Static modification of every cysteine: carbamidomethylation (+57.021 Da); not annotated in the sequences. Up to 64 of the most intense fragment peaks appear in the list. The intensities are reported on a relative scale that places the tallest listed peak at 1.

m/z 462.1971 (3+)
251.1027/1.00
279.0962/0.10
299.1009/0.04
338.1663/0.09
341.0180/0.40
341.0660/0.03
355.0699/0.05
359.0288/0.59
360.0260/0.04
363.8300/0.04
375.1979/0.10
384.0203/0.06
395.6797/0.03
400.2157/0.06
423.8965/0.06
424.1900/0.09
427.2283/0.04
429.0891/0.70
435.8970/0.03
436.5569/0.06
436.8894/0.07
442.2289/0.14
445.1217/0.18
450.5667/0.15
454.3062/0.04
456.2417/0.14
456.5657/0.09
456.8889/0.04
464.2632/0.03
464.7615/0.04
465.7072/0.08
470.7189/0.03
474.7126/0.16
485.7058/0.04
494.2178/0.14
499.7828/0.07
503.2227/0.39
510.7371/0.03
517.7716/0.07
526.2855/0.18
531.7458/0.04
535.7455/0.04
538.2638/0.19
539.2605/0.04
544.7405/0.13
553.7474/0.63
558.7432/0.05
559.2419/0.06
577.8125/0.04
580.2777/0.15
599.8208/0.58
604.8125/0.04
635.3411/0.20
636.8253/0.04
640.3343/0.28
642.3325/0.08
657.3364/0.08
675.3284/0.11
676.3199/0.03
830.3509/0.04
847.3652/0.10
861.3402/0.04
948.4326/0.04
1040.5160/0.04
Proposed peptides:
#1 DYTGTGDHYEAR (prob. 0.99)
Formula: C58H81N17O23
Mass error: +0.3 ppm
Matched intensity: 39%
Bonds covered: 8 of 11
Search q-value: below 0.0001
Protein: BolA/YrbA family protein (MXAN_2023, Q1DAS1)
Protein positions: 24-35
Residues the ladder does not order: D1-Y2, E10-R12
Annotation: 251.10 = a2, 553.75 = y10^2, 503.22 = y9^2, 538.26 = y4, 474.71 = y8^2, 494.22 = y9-H2O^2, 544.74 = y10-H2O^2, 675.33 = y5, 279.10 = b2, 375.20 = y3, 847.37 = y7, 338.17 = y5^2, 424.19 = y7^2, 465.71 = y8-H2O^2, 830.35 = y7-NH3, 948.43 = y8, 395.68 = y6^2

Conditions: Sample from Myxococcus xanthus DK 1622. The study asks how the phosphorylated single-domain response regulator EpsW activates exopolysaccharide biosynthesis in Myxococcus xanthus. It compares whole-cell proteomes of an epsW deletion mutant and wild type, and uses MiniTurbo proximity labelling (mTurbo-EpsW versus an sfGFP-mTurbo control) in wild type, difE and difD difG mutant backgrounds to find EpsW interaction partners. Sample details: strain: DK1622 background; material: cells. Peptides were generated by digestion with trypsin. Fragmentation was carried out by HCD, with Orbitrap Exploris 480 as the instrument.